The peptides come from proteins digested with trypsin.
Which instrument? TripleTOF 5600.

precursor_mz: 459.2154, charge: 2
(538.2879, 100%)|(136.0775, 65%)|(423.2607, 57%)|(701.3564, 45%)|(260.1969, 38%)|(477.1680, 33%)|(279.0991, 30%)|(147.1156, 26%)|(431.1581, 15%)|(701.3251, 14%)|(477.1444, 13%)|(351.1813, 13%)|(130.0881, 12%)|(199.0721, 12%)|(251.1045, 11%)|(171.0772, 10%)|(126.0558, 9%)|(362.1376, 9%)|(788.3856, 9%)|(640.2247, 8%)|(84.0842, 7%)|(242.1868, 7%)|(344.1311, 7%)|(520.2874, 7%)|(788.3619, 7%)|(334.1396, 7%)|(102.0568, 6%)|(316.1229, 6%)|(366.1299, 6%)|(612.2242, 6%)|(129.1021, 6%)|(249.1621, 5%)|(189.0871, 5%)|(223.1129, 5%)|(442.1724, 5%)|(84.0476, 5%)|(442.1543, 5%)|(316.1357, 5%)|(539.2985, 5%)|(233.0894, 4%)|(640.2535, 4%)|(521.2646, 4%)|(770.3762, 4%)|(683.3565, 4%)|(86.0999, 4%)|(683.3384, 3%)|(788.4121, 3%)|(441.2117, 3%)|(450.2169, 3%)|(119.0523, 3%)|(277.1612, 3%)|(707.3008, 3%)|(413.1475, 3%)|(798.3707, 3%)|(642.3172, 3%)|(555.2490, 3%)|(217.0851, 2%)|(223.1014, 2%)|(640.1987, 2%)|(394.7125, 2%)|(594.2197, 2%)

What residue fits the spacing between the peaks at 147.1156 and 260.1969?
They sit 113.0813 apart, and that matches leucine or isoleucine (L/I) (residue mass 113.0841).

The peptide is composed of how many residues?
It has 7 residues.

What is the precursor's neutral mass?
916.416 Da [(m/z − 1.00728) × 2].

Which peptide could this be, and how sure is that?
ESYDYLK
Match probability: 99%

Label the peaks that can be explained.
538.2879 [y4] | 136.0775 [immonium Y] | 423.2607 [y3] | 701.3564 [y5] | 260.1969 [y2] | 477.1680 [b4-H2O] | 279.0991 [YD internal] | 147.1156 [y1] | 351.1813 [y5++] | 130.0881 [y1-NH3] | 199.0721 [b2-H2O] | 251.1045 [SY internal] | 362.1376 [b3-H2O] | 788.3856 [y6] | 640.2247 [b5-H2O] | 242.1868 [y2-H2O] | 520.2874 [y4-H2O] | 102.0568 [a1] | 366.1299 [SYD internal] | 129.1021 [y1-H2O] | 189.0871 [a2] | 521.2646 [y4-NH3] | 770.3762 [y6-H2O] | 683.3384 [y5-H2O] | 450.2169 [precursor-H2O++] | 555.2490 [YDYL internal] | 217.0851 [b2]

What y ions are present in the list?
y1, y2, y3, y4, y5 and y6.

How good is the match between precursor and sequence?
Calculated m/z 459.2162 implies an error of -1.7 ppm.

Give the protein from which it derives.
Vacuolar protein sorting-associated protein 29 (VPS29, Q9UBQ0), residues 44 to 50.

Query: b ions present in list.
b2.